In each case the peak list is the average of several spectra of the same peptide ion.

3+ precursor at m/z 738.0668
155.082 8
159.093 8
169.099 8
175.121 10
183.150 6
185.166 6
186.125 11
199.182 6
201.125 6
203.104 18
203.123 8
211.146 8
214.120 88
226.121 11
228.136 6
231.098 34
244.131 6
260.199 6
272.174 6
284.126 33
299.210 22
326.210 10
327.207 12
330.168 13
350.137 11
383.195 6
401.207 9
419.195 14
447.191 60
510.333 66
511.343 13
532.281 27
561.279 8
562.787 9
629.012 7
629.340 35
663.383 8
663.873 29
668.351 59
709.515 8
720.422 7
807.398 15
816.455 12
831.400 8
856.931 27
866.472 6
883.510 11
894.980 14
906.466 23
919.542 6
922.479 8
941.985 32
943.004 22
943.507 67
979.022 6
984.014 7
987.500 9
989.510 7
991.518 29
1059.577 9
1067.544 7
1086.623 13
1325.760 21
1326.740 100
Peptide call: GGVIPGEYIPAVDKGIQEQ[+0.9840]LK (confidence 55%) / GGVIPGEYIPAVDKGIQ[+0.9840]EQLK (confidence 35%)
These differ only in where the modification sits.
Protein match: Elongation factor G (fusA, P0A6M8)
Taxon: Escherichia coli
Interpreted peaks, taking the likeliest candidate:
- a3, 186.125
- b3, 214.120
- y2, 260.199
- int. PGE, 284.126
- a4, 299.210
- b4, 327.207
- int. GEY, 350.137
- int. PAVD, 383.195
- int. PGEY, 447.191
- y12++, 663.873
- y13++, 720.422
- y7, 816.455
- y15++, 866.472
- y16++, 894.980
- y17++, 943.507
- y9, 1059.577
- y12, 1326.740

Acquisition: The analysed material came from Escherichia coli. Fragmentation = HCD.